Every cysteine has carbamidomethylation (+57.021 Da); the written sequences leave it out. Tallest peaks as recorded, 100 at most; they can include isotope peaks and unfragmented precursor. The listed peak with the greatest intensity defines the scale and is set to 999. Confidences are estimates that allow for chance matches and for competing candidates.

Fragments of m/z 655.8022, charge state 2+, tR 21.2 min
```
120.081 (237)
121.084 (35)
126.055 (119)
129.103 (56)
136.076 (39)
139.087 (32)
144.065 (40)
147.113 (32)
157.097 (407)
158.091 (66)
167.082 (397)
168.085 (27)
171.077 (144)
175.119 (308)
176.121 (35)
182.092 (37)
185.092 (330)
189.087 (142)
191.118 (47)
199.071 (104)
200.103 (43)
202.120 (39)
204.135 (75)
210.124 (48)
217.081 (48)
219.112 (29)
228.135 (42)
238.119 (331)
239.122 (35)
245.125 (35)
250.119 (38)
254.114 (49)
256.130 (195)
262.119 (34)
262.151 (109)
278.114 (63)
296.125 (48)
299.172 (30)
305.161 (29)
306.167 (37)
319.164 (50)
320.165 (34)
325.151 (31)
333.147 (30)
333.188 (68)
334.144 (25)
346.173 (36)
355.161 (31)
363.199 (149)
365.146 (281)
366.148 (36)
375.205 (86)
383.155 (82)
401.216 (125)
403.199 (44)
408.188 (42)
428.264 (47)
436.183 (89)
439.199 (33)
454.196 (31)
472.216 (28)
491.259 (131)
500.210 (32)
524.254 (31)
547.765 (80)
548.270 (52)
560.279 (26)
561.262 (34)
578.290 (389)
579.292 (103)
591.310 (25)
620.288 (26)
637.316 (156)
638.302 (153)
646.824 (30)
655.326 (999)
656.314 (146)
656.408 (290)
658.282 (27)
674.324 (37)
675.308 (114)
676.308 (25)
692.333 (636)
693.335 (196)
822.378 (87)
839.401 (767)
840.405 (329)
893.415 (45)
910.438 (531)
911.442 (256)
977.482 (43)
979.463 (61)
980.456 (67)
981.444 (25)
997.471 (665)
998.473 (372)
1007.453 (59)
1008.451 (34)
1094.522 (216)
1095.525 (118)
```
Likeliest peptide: ESPSAFNSQTSR (firm, 99%)
Modified residues: none | Cleavages seen: 10 of 11 | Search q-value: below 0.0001 | Protein's organism: Proteus mirabilis | Residues whose order the peaks leave open: E1-S2
Explained peaks: 839.401 [y7], 997.471 [y9], 692.333 [y6], 910.438 [y8], 157.097 [internal-SP-CO], 167.082 [internal-SP-H2O], 578.290 [y5], 998.473 [y9+i], 238.119 [internal-PSA-H2O], 185.092 [internal-SP], 840.405 [y7+i], 175.119 [y1], 911.442 [y8+i], 120.081 [immonium F], 1094.522 [y10], 693.335 [y6+i], 256.130 [internal-PSA], 363.199 [y3], 189.087 [a2], 491.259 [y4], 1095.525 [y10+i], 675.308 [y6-NH3], 262.151 [y2], 199.071 [b2-H2O], 579.292 [y5+i], 822.378 [y7-NH3], 383.155 [b4-H2O], 547.765 [y10²⁺], 158.091 [y1-NH3], 979.463 [y9-H2O], 548.270 [y10²⁺+i], 217.081 [b2], 296.125 [b3-H2O], 191.118 [internal-AF-CO], 893.415 [y8-NH3], 403.199 [internal-PSAF], 674.324 [y6-H2O], 346.173 [y3-NH3], 245.125 [y2-NH3], 121.084 [immonium F+i], 176.121 [y1+i], 239.122 [internal-PSA-H2O+i], 262.119 [internal-FN], 561.262 [y5-NH3], 454.196 [b5-H2O], 219.112 [internal-AF], 168.085 [internal-SP-H2O+i], 560.279 [y5-H2O], 676.308 [y6-NH3+i]

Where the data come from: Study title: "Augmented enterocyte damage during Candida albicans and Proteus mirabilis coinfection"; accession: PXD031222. Organisms in this study: Candida albicans and Proteus mirabilis HI4320. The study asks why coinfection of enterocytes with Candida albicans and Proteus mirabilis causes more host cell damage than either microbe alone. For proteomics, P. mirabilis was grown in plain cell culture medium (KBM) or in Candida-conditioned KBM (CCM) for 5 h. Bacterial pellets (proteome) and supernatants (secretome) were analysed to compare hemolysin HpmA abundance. Sample conditions: strain: HI4320; medium: KBM cell culture medium; treatment: none (unconditioned medium); time: 5 h. The peptides result from digestion with trypsin. Instrument | Q Exactive HF.